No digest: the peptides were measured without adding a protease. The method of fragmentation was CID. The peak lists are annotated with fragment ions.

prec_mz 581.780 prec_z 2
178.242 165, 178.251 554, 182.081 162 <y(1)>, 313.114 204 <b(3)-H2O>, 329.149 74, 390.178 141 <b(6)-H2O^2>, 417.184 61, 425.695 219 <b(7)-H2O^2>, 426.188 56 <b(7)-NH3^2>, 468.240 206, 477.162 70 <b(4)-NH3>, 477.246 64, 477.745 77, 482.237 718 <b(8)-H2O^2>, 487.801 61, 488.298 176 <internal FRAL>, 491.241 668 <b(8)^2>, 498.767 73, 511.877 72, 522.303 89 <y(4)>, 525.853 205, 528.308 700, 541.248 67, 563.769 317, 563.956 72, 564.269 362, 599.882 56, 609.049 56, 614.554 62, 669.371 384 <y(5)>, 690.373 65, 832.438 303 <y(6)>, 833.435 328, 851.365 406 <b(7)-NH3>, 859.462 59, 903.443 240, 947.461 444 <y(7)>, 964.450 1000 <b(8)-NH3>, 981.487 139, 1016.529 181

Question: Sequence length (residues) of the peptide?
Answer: 9 residues long.

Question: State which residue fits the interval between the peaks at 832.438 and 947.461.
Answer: The distance between the peaks is 115.023, which fits the residue mass of aspartate (D), 115.027.

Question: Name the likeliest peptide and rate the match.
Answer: {"QSDYFRALY": 0.99}

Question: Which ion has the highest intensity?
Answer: The peak at m/z 964.450 belongs to b(8)-NH3, i.e. the first 8 residues (QSDYFRAL), charge 1+ after loss of ammonia.